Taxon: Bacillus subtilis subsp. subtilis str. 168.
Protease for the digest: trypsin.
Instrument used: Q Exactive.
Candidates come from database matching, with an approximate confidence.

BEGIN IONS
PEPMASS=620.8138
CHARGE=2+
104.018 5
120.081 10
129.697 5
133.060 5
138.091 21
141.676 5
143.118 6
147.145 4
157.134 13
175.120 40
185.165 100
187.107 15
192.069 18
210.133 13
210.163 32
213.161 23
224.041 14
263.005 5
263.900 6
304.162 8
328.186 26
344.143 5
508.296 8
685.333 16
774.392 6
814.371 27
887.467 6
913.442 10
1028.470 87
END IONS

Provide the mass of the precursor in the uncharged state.
Take the m/z, subtract 1.00728, multiply what remains by 2, and you get 1239.613 Da.

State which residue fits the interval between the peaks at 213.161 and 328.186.
The spacing of 115.025 matches aspartate (D), whose residue mass is 115.027.

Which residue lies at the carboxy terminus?
Residue: arginine (R).

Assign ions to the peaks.
mz,ion
175.120,y(1)
685.333,y(5)
814.371,y(6)
913.442,y(7)
1028.470,y(8)
213.161,b(2)
328.186,b(3)
185.165,a(2)
344.143,internal-DVE
120.081,imm. F

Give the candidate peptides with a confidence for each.
LVDVEFTFDR
Reliability: 99%